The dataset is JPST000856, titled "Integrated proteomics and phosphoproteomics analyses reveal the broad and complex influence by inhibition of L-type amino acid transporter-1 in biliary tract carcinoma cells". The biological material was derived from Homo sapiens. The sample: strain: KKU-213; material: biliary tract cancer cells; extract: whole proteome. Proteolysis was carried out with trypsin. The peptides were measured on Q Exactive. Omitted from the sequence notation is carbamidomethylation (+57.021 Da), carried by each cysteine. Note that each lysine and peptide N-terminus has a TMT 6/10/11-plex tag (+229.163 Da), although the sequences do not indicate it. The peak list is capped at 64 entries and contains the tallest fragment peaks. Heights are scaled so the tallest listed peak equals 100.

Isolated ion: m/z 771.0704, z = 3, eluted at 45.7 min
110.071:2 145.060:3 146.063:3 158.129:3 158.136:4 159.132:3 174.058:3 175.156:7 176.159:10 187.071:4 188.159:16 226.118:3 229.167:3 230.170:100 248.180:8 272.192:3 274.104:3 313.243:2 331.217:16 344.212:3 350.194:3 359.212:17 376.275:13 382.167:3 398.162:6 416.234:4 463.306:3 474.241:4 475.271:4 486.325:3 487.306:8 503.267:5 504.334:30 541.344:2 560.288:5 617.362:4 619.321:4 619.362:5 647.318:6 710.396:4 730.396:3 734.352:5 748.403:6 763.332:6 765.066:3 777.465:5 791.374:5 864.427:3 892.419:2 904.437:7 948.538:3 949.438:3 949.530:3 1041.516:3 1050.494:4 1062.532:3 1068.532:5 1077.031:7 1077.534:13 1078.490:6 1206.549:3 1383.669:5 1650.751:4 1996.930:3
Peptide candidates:
1. EGSGSSGTGEQKEDQK (0.99)
Molecular formula: C86[13C]12H162N23[15N]3O37
Calculated monoisotopic mass: 2310.1908 Da
Bond coverage: 15 of 15
Protein match: Stress-70 protein, mitochondrial (HSPA9, P38646)
Neutral mass: 2310.189 Da
Fragment ions: 230.170 (intact tag); 504.334 (y2); 359.212 (b1); 331.217 (a1); 376.275 (y1); 487.306 (y2-NH3); 904.437 (b14^2); 748.403 (y4); 1078.490 (b10); 647.318 (b5); 560.288 (b4); 503.267 (b3); 619.362 (y3); 734.352 (b6); 791.374 (b7); 475.271 (a3); 710.396 (y8^2); 619.321 (a5); 1050.494 (a10); 617.362 (y6^2); 416.234 (b2); 864.427 (a8); 1206.549 (b11); 949.438 (b9); 486.325 (y2-H2O); 730.396 (y4-H2O); 765.066 (parent-H2O^3); 892.419 (b8)